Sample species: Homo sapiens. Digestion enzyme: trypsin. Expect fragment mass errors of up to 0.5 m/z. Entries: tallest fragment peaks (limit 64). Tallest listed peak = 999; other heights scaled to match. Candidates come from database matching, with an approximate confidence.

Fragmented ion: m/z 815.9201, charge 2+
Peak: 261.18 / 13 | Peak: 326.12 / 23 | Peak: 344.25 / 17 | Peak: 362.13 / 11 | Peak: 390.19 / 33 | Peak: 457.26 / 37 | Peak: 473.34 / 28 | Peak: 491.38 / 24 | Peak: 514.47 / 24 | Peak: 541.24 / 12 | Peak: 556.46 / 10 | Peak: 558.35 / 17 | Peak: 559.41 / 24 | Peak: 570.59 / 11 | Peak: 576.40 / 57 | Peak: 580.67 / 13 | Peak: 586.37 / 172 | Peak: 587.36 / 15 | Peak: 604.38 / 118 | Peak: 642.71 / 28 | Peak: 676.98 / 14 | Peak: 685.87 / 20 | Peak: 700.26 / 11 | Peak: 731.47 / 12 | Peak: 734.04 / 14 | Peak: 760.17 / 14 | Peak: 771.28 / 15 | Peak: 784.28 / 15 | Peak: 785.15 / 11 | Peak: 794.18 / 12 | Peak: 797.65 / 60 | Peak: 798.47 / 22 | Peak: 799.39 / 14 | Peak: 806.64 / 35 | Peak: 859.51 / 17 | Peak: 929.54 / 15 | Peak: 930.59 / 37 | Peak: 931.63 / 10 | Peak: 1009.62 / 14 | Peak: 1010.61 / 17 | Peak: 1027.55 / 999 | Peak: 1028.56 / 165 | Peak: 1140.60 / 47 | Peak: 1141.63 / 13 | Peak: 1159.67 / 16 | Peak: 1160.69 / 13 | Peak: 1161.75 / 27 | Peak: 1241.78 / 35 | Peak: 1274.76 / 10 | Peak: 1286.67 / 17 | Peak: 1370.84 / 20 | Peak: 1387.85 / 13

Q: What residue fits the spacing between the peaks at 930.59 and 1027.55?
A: The residue matching the gap of 96.96 is proline (P), residue mass 97.05.

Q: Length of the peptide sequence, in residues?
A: The peptide is 14 residues long.

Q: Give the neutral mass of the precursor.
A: The expression (m/z − 1.00728) × 2 evaluates to 1629.826 Da.

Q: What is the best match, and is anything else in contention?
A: FLETLPAQEEQTPK (0.99)

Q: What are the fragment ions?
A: 1027.55: y9, 586.37: b5-H2O, 1028.56: y9 M+1, 604.38: b5, 576.40: a5, 930.59: y8, 1241.78: y11, 390.19: b3, 491.38: b4, 514.47: y9(2+), 685.87: y12(2+), 587.36: b5-H2O M+1, 931.63: y8 M+1

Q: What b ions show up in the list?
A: b3, b4 and b5.

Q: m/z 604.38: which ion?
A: The peak at m/z 604.38 is the ion b5, which here means the first 5 residues (FLETL), charge 1+.

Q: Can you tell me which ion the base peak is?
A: The ion observed at m/z 1027.55 is y9. It represents the last 9 residues (PAQEEQTPK), charge 1+.

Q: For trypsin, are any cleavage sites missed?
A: No missed cleavages.